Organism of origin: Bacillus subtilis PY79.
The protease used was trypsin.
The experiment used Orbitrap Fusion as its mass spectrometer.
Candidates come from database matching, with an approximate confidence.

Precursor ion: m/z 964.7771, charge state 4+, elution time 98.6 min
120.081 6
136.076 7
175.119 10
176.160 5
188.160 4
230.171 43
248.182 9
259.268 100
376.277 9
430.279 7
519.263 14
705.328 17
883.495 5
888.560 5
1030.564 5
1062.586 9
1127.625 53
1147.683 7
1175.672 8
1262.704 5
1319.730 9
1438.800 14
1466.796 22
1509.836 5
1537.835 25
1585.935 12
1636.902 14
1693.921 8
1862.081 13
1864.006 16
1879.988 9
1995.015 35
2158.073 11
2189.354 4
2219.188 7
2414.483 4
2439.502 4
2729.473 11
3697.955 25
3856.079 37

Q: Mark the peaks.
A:
175.119  y1+
430.279  y4+
883.495  y8+
1030.564  y9+
1127.625  y10+
1585.935  y12+
1862.081  y14+
519.263  b3+
705.328  b5+
1062.586  b6+
1175.672  b7+
1262.704  b8+
1319.730  b9+
1466.796  b10+
1537.835  b11+
1636.902  b12+
1693.921  b13+
1879.988  b15+
1995.015  b16+
2158.073  b17+
2729.473  b20+
1147.683  a7+
1438.800  a10+
1509.836  a11+
3856.079  precursor+
120.081  immonium F
136.076  immonium Y
230.171  tag ion

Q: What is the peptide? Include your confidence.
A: [TMT6plex]-SSDADK[TMT6plex]LSGFAVGADDYITK[TMT6plex]PFNPLELAAR 99%

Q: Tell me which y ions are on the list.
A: y1, y4, y8, y9, y10, y12 and y14.

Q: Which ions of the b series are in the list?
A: b3, b5, b6, b7, b8, b9, b10, b11, b12, b13, b15, b16, b17 and b20.

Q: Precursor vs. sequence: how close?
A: The expected m/z is 964.7739, making the error +3.4 ppm.

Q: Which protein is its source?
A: Transcriptional regulatory protein YvrH (yvrH, P94504), residues 85 to 114.